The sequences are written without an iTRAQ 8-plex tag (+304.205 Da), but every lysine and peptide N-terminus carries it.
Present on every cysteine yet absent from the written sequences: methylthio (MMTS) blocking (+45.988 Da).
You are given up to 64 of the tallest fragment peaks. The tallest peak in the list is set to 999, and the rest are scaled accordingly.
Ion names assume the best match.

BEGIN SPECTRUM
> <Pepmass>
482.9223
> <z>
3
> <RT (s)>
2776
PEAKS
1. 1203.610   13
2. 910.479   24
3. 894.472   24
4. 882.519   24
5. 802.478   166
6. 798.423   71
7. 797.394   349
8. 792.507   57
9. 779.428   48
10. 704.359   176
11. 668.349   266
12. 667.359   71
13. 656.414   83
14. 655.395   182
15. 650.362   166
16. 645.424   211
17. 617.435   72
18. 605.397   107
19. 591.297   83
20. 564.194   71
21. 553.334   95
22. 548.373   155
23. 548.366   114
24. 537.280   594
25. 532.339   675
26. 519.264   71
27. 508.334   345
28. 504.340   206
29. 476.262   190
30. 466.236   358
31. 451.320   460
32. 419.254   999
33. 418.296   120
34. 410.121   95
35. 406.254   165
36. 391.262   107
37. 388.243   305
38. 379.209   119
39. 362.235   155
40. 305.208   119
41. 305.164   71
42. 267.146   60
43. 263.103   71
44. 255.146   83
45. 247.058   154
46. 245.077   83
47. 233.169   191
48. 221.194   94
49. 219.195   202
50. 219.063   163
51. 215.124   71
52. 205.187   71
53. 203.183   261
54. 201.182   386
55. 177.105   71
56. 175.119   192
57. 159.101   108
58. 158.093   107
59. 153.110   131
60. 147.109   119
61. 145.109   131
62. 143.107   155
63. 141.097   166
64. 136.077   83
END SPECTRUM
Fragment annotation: 175.12 = y1, 379.21 = y3, 466.24 = y4, 537.28 = y5, 650.36 = y6, 406.25 = b1, 553.33 = b2, 668.35 = b3, 797.39 = b4, 910.48 = b5, 158.09 = y1-NH3, 305.16 = y2-NH3, 519.26 = y5-H2O
Putative IDs:
#1 TFDEIASGFR | firm, 99%
Mods: only the fixed ones
Monoisotopic mass: 1445.7457 Da
From protein: Solute carrier family 2, facilitated glucose transporter member 1 (SLC2A1, P11166)
Protein positions: 459-468
Species: Homo sapiens
Observed mass: 1445.745 Da
Order not shown by the fragments: G8-F9

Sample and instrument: The sample material stems from Homo sapiens. Recorded for this sample: strain: Calu-3; material: cells. For digestion, trypsin was used. Instrument of acquisition: TripleTOF 5600.